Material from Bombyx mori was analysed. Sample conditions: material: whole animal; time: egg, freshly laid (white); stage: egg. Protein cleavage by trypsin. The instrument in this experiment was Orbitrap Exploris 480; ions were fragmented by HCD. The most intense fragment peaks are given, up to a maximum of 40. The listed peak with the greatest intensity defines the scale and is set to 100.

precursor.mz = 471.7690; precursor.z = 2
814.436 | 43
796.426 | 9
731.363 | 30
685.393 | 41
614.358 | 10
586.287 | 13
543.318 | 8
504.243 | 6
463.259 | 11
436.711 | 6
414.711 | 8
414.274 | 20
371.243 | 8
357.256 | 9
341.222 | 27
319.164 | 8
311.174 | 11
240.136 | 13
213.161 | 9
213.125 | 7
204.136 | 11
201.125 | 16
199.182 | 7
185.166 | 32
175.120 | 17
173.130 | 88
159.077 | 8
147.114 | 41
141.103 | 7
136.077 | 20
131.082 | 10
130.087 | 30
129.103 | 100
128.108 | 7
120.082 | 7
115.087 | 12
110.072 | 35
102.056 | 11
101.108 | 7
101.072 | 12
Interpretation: KEAAEGPLK (confidence 99%)
Modifications: none
Error: +5.6 ppm
Intensity explained: 49%
Neutral mass: 941.523 Da
Termini: one end was not made by the enzyme
Stretches of unproven order: P7-L8
Fragment annotation:
- y1, 147.11
- y3, 357.26
- y4, 414.27
- y5, 543.32
- y6, 614.36
- y7, 685.39
- y8, 814.44
- b6, 586.29
- b8, 796.43
- y1-H2O, 129.10
- y1-NH3, 130.09
- b2-H2O, 240.14
- b3-H2O, 311.17
- a1, 101.11
- p-NH3++, 463.26
- immonium E, 102.06